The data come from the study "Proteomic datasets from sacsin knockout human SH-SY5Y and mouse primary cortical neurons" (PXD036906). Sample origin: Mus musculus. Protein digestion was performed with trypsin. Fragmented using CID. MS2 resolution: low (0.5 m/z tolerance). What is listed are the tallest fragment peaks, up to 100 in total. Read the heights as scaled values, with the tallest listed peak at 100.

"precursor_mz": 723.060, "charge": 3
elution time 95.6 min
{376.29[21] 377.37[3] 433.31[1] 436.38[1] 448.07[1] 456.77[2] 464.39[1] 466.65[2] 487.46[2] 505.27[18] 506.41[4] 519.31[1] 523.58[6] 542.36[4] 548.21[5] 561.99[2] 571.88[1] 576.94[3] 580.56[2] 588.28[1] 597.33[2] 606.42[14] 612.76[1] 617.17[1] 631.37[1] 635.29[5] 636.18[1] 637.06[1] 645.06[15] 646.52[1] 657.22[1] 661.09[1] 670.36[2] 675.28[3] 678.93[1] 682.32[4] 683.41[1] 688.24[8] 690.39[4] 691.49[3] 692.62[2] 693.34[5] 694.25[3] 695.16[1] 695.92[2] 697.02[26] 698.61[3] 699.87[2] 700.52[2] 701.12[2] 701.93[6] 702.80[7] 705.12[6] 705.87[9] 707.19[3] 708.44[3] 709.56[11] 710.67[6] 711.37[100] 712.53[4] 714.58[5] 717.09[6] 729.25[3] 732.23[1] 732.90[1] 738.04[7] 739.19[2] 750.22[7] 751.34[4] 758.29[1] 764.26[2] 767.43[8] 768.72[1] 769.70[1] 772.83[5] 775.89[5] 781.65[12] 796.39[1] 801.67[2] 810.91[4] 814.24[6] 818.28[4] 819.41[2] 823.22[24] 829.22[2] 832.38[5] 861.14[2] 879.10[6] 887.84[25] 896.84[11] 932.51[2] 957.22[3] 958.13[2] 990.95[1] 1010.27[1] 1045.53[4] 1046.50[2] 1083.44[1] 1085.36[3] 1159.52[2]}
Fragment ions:
- y1, 376.29
- y1 iso1, 377.37
- y2, 505.27
- y2 iso1, 506.41
- y3, 606.42
- b9(2+), 645.06
- b4, 690.39
- y4, 693.34
- y4 iso1, 694.25
- b10(2+), 709.56
- b12(2+), 781.65
- b13-H2O(2+), 823.22
- b14-H2O(2+) or b14-NH3(2+), 887.84
- b14(2+), 896.84
- b7, 1045.53
- b7 iso1, 1046.50
ID: (+229.16)-AYLLQNLNEEGSTEK(+229.16) 99%
Formula: C89[13C]8H157N21[15N]2O32; Explained intensity: 32%; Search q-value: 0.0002; Protein: E3 ubiquitin-protein ligase UBR4 (Ubr4, A2AN08); Location: 1174-1188; Protein's organism: Mus musculus; Neutral mass: 2166.158 Da; Residues whose order the peaks leave open: A1-L4, Q5-L7, N8-E9